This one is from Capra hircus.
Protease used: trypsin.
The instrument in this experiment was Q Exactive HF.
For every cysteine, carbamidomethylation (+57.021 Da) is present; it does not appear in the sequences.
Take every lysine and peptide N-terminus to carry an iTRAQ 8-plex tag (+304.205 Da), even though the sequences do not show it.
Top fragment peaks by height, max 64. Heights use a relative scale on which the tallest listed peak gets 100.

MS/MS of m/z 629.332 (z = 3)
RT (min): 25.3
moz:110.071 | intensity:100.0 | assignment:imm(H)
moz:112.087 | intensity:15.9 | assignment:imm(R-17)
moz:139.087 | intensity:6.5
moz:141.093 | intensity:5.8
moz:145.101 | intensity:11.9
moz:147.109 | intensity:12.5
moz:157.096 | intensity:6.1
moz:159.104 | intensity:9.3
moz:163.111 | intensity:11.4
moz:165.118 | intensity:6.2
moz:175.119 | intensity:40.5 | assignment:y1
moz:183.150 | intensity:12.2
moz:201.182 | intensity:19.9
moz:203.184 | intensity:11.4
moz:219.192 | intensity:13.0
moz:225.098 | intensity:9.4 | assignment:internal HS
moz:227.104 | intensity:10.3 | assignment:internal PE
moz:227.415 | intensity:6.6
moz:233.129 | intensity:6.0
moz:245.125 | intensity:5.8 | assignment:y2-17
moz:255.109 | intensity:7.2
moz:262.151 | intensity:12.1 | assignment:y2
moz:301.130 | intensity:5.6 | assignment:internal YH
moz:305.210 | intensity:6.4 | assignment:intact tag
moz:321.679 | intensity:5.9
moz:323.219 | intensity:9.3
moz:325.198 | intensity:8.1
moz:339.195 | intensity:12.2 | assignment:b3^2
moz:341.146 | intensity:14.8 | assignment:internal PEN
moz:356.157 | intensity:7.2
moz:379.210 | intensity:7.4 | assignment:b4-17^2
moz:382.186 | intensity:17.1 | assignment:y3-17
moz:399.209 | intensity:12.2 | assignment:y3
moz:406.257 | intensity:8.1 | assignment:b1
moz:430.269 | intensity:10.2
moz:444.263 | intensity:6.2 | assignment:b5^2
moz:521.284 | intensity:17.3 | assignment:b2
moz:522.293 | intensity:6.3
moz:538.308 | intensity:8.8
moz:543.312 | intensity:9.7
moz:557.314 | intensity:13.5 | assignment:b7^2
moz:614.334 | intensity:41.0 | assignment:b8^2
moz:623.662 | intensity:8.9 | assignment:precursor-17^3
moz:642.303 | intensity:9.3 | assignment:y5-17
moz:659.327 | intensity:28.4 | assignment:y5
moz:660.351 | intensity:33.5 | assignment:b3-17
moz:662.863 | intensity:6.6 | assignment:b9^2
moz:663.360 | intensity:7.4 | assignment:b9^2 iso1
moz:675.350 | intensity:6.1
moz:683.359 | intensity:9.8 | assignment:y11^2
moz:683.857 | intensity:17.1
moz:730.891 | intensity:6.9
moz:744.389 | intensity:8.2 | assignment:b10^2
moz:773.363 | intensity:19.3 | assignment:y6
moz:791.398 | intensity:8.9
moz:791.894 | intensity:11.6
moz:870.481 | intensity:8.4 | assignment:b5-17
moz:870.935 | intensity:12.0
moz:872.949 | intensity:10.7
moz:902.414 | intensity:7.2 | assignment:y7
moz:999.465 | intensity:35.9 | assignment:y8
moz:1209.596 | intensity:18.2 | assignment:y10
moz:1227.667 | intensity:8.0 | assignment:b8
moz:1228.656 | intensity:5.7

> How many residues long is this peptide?
It has 13 residues.

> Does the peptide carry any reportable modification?
Nope.

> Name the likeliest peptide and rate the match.
TDRPLPENPYHSR (confidence 99%)

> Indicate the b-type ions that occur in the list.
b1, b2, b3, b5, b7, b8, b9 and b10.

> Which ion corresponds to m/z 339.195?
m/z 339.195 is due to b3^2, that is, the first 3 residues (TDR), charge 2+.

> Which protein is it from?
NADH dehydrogenase [ubiquinone] 1 alpha subcomplex subunit 8 (A0A8C2PMF0), residues 211 to 223 (other genes whose proteins hold it: 3).

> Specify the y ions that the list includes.
y1, y2, y3, y5, y6, y7, y8, y10 and y11.